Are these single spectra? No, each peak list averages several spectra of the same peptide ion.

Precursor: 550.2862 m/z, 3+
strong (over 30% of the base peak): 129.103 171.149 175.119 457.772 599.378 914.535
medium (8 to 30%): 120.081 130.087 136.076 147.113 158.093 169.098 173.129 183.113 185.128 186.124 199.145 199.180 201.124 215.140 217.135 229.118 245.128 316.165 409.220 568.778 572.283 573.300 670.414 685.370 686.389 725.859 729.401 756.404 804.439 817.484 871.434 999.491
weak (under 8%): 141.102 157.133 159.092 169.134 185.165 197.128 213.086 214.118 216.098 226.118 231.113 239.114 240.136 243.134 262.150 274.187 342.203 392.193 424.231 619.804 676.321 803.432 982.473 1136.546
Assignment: VVVNTHQDALYFSR (0.99)
Formula: C74H113N21O22; Intensity explained: 37%; Bonds covered: 11 of 13; Order not fixed by the main ion series: N4-T5
What each peak is: 120.081 (immonium F) | 136.076 (immonium Y) | 158.093 (y1-NH3) | 171.149 (a2) | 175.119 (y1) | 199.145 (b2) | 245.128 (y2-NH3) | 262.150 (y2) | 392.193 (y3-NH3) | 409.220 (y3) | 568.778 (y9^2) | 572.283 (y4) | 676.321 (y11^2) | 685.370 (y5) | 725.859 (y12^2) | 756.404 (y6) | 871.434 (y7) | 982.473 (y8-NH3) | 999.491 (y8) | 1136.546 (y9)

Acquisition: Sample origin: Escherichia coli. Peptides were fragmented with HCD.